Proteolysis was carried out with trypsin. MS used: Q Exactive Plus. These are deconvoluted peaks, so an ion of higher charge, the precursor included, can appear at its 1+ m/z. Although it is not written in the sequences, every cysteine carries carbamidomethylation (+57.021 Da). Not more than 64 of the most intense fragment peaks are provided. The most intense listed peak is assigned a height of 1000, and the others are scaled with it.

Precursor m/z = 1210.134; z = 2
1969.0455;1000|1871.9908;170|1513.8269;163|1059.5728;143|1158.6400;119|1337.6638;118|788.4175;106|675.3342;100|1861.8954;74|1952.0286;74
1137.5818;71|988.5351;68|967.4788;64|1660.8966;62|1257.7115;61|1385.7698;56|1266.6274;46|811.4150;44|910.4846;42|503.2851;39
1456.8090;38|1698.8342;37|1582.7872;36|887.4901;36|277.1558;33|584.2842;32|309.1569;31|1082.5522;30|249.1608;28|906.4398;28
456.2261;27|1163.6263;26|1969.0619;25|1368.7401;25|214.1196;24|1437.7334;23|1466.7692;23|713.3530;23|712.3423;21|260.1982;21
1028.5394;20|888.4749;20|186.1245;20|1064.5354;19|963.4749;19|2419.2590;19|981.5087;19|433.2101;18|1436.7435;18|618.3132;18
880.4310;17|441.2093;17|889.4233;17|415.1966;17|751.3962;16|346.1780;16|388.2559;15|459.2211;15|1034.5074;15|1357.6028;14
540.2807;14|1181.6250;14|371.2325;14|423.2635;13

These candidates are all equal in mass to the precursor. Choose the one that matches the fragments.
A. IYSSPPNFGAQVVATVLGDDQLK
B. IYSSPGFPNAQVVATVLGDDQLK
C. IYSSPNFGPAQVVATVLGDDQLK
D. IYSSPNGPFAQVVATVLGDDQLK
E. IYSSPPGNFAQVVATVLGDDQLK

It's A: IYSSPPNFGAQVVATVLGDDQLK.

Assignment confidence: almost certain
What each peak is:
mz,ion
1969.0455,y19+
1871.9908,y18+
1513.8269,y15+
1059.5728,y10+
1158.6400,y11+
788.4175,y7+
675.3342,y6+
1952.0286,y19-NH3+
988.5351,y9+
1660.8966,y16+
1257.7115,y12+
1385.7698,y13+
503.2851,y4+
1456.8090,y14+
887.4901,y8+
277.1558,b2+
584.2842,internal-PPNFGA
309.1569,internal-PPN
249.1608,a2+
906.4398,b8+
456.2261,internal-PPNF
1368.7401,y13-NH3+
260.1982,y2+
1028.5394,y20++
2419.2590,parent+
433.2101,b4-H2O+
618.3132,y5+
346.1780,b3-H2O+
388.2559,y3+
1034.5074,b10+
371.2325,y3-NH3+